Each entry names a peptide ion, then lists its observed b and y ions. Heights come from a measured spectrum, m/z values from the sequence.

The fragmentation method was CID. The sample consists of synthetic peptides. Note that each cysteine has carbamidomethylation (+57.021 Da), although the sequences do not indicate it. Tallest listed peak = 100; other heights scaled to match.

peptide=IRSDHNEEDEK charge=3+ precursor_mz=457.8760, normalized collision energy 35
BEGIN PEAKS
	147.113  1 y1
	196.095  1 y3²⁺
	270.192  1 b2
	276.155  19 y2
	305.159  5 b5²⁺
	325.137  1 y5²⁺
	357.224  1 b3
	362.180  9 b6²⁺
	391.182  1 y3
	426.702  8 b7²⁺
	450.688  9 y7²⁺
	472.251  3 b4
	491.223  5 b8²⁺
	520.225  3 y4
	548.736  100 b9²⁺
	551.718  1 y9²⁺
	609.310  4 b5
	613.258  9 b10²⁺
	629.768  1 y10²⁺
	649.268  3 y5
	723.353  1 b6
	763.310  4 y6
	852.396  1 b7
END PEAKS

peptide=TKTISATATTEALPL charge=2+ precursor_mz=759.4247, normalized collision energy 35
BEGIN PEAKS
	229.155  19 y2
	230.150  1 b2
	331.198  1 b3
	342.239  2 y3
	413.276  1 y4
	438.245  1 b9²⁺
	444.282  2 b4
	488.769  1 b10²⁺
	531.314  1 b5
	542.318  1 y5
	553.290  1 b11²⁺
	588.809  1 b12²⁺
	602.351  3 b6
	643.366  1 y6
	645.351  3 b13²⁺
	693.877  3 b14²⁺
	703.398  4 b7
	708.901  1 y14²⁺
	744.414  2 y7
	774.436  3 b8
	815.451  1 y8
	875.483  3 b9
	916.499  1 y9
	976.531  1 b10
	987.536  1 y10
	1074.568  1 y11
	1105.573  2 b11
	1176.611  5 b12
	1187.652  1 y12
	1289.695  100 b13
	1386.747  1 b14
END PEAKS

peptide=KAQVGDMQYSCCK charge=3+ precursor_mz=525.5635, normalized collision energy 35
BEGIN PEAKS
	147.113  1 y1
	200.139  2 b2
	234.091  1 y3²⁺
	242.648  1 b5²⁺
	277.607  6 y4²⁺
	300.161  4 b6²⁺
	307.143  3 y2
	328.198  19 b3
	359.138  34 y5²⁺
	365.681  8 b7²⁺
	423.168  15 y6²⁺
	427.266  22 b4
	429.711  62 b8²⁺
	467.174  24 y3
	484.288  3 b5
	488.688  16 y7²⁺
	511.242  60 b9²⁺
	546.201  5 y8²⁺
	554.206  78 y4
	574.712  15 y9²⁺
	599.315  30 b6
	624.246  7 y10²⁺
	634.774  3 b11²⁺
	688.276  3 y11²⁺
	714.789  6 b12²⁺
	717.269  100 y5
	730.355  28 b7
	845.328  9 y6
	858.414  24 b8
	1021.477  3 b9
	1091.396  1 y8
END PEAKS